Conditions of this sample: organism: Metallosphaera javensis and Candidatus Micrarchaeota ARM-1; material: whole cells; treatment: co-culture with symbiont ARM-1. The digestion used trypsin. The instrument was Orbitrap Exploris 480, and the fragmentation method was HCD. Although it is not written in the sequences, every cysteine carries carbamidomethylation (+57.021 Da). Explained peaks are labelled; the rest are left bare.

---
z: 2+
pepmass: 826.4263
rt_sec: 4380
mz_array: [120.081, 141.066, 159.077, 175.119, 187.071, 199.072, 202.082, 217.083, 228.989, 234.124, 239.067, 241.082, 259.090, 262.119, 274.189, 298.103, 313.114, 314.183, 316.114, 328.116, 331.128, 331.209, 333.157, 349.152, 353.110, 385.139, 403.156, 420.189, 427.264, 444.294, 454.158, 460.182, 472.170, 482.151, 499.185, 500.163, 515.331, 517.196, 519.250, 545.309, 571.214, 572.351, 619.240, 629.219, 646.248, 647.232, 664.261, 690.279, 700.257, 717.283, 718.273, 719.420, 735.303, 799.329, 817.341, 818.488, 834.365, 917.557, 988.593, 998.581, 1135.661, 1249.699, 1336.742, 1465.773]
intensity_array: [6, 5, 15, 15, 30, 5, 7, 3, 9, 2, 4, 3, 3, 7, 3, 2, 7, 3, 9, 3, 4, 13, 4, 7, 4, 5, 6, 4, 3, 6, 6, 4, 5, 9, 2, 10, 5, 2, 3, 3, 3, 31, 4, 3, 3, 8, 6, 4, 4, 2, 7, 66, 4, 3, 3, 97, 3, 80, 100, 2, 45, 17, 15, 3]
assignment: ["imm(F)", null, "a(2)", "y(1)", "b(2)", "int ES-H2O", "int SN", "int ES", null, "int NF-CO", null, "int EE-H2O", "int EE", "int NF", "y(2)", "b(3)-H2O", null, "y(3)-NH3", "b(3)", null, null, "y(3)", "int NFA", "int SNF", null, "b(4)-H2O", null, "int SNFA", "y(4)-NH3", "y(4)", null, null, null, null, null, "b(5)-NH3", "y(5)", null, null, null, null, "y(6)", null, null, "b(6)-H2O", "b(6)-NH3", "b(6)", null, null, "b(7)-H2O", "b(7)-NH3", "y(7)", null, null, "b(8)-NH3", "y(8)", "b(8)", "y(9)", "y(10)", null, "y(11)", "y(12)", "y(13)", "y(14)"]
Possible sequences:
1. GEESNFAVVFGAIGVR: confident, 99%
Modified residues: none; Chemical formula: C74H114N20O23; Monoisotopic mass: 1650.8366 Da; Intensity explained: 86%; Backbone bonds with an ion: 14 of 15; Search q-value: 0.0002; Observed mass: 1650.838 Da; Stretches of unproven order: G1-E2